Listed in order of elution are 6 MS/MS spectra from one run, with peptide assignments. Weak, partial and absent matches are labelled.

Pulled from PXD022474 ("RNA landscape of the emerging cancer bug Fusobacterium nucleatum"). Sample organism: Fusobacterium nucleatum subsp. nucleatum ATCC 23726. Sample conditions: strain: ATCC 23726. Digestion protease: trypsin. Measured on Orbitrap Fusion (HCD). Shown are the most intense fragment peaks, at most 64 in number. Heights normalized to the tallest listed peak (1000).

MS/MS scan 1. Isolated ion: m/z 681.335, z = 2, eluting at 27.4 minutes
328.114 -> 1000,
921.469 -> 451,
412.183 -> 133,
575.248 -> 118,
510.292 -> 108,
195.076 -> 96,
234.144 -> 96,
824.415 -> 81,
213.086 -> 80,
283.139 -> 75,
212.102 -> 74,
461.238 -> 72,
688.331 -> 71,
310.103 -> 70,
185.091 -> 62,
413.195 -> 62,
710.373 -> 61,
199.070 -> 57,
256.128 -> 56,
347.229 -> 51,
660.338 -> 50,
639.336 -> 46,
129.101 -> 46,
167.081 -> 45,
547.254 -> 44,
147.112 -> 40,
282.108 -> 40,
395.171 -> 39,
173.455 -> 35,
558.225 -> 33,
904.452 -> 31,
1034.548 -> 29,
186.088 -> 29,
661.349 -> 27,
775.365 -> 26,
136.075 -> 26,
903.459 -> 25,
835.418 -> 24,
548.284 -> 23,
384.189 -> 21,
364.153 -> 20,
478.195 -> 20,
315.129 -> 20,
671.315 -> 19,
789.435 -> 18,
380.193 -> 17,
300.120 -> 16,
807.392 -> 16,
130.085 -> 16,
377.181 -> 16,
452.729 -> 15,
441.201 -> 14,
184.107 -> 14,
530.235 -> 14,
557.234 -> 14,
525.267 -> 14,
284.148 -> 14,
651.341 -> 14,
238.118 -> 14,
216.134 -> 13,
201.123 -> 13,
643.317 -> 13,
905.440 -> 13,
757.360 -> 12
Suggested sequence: [Delta:H(2)C(2)]-EGDLPNAEYLSK
ID confidence: 0.85
Alternative assignments: -
Monoisotopic mass: 1360.6511 Da; Matched intensity: 80%; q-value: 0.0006
What each peak is:
y1-H2O	129.101
y1-NH3	130.085
immonium Y	136.075
y1	147.112
PN-CO internal	184.107
a2	185.091
NA internal	186.088
b2-H2O	195.076
LS internal	201.123
PN internal	212.102
b2	213.086
y2-H2O	216.134
y2	234.144
PNA internal	283.139
a3	300.120
b3-H2O	310.103
NAE internal	315.129
b3	328.114
y3	347.229
AEY internal	364.153
PNAE internal	412.183
b4	441.201
y8-NH3++	452.729
y8++	461.238
NAEY internal	478.195
y4	510.292
PNAEY internal	575.248
y5	639.336
PNAEYL internal	688.331
y6	710.373
y7-NH3	807.392
y7	824.415
y8-H2O	903.459
y8	921.469
y9	1034.548

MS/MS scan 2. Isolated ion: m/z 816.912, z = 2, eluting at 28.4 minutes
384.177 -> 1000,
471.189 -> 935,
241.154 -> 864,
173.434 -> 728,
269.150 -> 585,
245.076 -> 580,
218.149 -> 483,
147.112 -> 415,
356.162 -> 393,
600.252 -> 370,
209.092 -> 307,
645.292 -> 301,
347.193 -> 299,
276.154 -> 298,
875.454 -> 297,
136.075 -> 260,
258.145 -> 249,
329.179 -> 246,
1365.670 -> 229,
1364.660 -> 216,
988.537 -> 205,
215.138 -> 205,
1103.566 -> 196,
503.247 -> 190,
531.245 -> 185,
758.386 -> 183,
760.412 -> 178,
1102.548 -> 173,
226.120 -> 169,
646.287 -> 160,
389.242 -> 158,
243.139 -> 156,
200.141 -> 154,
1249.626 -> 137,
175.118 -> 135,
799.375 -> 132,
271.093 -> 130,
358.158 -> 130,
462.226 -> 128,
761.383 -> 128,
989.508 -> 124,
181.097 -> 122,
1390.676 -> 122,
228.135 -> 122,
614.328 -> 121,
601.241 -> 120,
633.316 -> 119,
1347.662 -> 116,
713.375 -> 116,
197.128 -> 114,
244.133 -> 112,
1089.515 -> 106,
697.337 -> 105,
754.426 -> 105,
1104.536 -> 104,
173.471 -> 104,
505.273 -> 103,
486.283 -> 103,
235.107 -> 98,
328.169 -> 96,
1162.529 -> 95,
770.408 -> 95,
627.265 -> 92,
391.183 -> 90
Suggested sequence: [Delta:H(2)C(2)]-LEDFNIDENKIEK
ID confidence: 0.90
Alternative assignments: -
Monoisotopic mass: 1631.8043 Da; Matched intensity: 40%; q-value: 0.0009
What each peak is:
y1	147.112
a2	241.154
y2-H2O	258.145
b2	269.150
y2	276.154
b3	384.177
y3	389.242
a4	503.247
b4	531.245
b5-H2O	627.265
b5	645.292
b6	758.386
y6	760.412
y7	875.454
y8	988.537
y10	1249.626
y11-NH3	1347.662
y11	1364.660
y11 M+1	1365.670

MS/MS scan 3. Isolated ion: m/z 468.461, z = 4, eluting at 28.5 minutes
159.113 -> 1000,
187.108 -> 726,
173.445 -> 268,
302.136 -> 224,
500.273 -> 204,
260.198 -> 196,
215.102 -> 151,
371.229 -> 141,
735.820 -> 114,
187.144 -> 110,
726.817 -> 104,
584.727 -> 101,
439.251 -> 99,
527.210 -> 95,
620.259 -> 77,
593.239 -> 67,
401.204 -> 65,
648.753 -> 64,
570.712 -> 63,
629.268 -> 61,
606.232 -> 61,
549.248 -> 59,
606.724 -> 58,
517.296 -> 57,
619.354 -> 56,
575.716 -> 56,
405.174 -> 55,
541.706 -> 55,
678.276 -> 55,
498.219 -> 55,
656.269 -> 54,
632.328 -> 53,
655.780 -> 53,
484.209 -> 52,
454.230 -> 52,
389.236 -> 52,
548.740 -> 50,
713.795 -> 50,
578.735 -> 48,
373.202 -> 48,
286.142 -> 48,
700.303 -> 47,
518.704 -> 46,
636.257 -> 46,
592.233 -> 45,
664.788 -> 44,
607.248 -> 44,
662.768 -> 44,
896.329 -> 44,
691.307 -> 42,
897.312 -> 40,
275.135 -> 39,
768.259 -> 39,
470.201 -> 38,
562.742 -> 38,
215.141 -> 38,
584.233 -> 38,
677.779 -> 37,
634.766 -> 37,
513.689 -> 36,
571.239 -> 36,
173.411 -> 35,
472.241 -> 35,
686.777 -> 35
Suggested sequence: SVDVAAATLEEDDQELK, carrying a calcium ion in place of two protons (+37.947 Da) at an undetermined site
ID confidence: 0.90
Alternative assignments: -
What each peak is:
a2	159.113
b2	187.108
TL-CO internal	187.144
VD internal	215.102
TL internal	215.141
y2	260.198
DVA internal	286.142
b3	302.136
y3-H2O	371.229
y3	389.236
b4	401.204
b5-H2O	454.230
b5	472.241
y4-NH3	500.273
y8-NH3++	513.689
y4	517.296
y9++	578.735
y10-H2O++	620.259
y10++	629.268
y5	632.328
y11-H2O++	655.780
y11-NH3++	656.269
y11++	664.788
y12++	700.303
y13-H2O++	726.817
y13++	735.820

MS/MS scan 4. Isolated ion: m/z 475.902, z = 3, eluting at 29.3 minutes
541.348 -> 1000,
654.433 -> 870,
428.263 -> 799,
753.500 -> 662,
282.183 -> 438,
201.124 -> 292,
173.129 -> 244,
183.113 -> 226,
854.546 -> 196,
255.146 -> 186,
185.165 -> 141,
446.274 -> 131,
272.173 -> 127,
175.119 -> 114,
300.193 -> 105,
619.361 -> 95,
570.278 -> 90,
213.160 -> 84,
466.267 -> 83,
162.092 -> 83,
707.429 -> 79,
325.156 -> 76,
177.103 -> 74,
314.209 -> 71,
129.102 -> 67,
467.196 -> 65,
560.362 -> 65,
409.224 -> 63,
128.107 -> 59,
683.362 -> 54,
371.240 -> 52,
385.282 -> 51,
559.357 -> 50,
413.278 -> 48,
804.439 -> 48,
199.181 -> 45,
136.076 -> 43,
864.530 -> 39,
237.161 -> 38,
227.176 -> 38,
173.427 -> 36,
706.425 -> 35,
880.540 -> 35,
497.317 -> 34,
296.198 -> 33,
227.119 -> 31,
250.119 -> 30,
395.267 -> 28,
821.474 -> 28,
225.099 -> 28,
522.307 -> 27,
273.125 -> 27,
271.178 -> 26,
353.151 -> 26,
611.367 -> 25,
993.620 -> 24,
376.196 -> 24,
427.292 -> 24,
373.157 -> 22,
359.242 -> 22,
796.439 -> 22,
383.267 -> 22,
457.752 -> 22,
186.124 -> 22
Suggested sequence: [Delta:H(2)C(2)]-YYNYLIGHNSR
ID confidence: 0.40
Alternative assignments: -
What each peak is:
immonium Y	136.076
a1	162.092
y1	175.119
a2	325.156
b2	353.151
y3	376.196
b3	467.196
y5	570.278
y6	683.362
y7	796.439

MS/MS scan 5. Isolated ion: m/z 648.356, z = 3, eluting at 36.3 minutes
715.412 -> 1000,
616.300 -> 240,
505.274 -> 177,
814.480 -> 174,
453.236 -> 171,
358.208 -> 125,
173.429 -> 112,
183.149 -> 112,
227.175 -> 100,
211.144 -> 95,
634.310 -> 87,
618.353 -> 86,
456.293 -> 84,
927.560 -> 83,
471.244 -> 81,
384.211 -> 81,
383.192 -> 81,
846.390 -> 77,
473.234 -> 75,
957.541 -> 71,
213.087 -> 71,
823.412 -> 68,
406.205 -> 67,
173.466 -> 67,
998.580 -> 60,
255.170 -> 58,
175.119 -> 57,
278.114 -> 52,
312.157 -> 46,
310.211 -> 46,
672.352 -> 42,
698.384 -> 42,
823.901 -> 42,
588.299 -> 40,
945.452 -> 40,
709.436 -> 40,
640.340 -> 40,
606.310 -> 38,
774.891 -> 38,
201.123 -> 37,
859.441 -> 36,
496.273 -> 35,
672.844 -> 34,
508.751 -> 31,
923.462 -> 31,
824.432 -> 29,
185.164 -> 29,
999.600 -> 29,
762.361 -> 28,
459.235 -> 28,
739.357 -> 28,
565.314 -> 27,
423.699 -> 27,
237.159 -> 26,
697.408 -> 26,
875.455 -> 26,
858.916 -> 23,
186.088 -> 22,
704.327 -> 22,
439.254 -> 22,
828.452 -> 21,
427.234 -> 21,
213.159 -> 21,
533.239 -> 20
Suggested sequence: [Acetyl]-LVESYPDVAIVPIVSSGR
ID confidence: 0.85
Alternative assignments: -
Monoisotopic mass: 1942.0411 Da; Matched intensity: 72%; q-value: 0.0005
What each peak is:
y1	175.119
PI-CO internal	183.149
IV-CO internal	185.164
PI internal	211.144
PD internal	213.087
IV internal	213.159
a2	227.175
b2-H2O	237.159
b2	255.170
IVP internal	310.211
PDV internal	312.157
y7++	358.208
PDVA internal	383.192
b3	384.211
y4	406.205
b4-H2O	453.236
b4	471.244
PDVAI internal	496.273
y5	505.274
a5	606.310
b5-H2O	616.300
y6	618.353
b5	634.310
y7-H2O	697.408
y7-NH3	698.384
y7	715.412
y8	814.480
b7	846.390
y9	927.560
b8	945.452
y10	998.580

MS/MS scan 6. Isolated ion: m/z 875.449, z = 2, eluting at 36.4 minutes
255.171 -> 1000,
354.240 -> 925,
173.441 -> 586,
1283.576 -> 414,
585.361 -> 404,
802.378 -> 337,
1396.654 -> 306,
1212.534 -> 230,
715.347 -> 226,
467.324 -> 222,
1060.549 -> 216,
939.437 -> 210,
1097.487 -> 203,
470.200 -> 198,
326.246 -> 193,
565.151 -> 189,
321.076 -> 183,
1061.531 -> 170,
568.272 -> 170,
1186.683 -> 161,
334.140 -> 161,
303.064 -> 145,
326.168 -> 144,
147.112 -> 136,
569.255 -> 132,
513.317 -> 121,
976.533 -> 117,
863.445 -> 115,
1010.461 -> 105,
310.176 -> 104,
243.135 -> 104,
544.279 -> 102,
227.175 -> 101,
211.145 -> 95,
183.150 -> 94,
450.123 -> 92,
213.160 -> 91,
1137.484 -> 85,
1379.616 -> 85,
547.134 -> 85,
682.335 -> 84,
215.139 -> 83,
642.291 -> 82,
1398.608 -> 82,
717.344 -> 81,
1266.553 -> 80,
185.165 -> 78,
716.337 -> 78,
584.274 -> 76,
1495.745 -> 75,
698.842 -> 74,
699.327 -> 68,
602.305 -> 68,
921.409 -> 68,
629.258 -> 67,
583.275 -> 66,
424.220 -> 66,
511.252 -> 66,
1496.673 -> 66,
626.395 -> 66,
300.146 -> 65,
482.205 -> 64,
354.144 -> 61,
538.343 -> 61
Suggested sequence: [Formyl]-ILVLADSAHSFGSNYK
ID confidence: 0.90
Alternative assignments: -
Monoisotopic mass: 1748.8733 Da; Matched intensity: 53%; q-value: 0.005
What each peak is:
y1	147.112
LV-CO internal	185.165
LV internal	213.160
a2	227.175
b2	255.171
y2	310.176
a3	326.246
b3	354.240
y3	424.220
b4	467.324
y4	511.252
y5	568.272
y12++	642.291
y6	715.347
y7	802.378
y8-H2O	921.409
y8	939.437
y9	1010.461
y10	1097.487
y11	1212.534
y12-NH3	1266.553
y12	1283.576
y13-NH3	1379.616
y13	1396.654
y14	1495.745